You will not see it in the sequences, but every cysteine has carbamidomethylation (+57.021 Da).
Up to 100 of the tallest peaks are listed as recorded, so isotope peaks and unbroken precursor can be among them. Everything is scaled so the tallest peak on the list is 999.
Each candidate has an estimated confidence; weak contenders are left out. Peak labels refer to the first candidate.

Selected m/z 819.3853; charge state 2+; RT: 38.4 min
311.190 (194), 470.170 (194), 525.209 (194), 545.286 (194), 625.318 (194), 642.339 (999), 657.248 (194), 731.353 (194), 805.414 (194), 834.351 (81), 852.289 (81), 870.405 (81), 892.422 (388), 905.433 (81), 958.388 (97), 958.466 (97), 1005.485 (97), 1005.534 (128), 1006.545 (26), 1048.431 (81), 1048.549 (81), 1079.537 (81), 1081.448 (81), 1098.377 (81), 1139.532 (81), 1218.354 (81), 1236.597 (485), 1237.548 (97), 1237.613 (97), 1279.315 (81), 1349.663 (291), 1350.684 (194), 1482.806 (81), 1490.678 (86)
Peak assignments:
545.286 y4
642.339 y5
805.414 y6
892.422 y7
1005.534 y8
1236.597 y10
1349.663 y11
625.318 y5-NH3
1006.545 y8+i
What it could be:
1. QCICALSYPPICR | 0.99
Calculated mass: 1636.7524 Da; Share of listed intensity explained: 51%; Taxon: Cicer arietinum; Order not fixed by the main ion series: Q1-C2, C4-A5, P10-R13

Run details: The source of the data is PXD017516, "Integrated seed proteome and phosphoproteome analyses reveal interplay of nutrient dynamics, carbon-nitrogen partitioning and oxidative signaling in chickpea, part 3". The biological source of the sample is Cicer arietinum. Sample details: material: seed; extract: TiO2 phosphopeptide enrichment. enzyme=trypsin. Tandem mass spectra were obtained on TripleTOF 6600.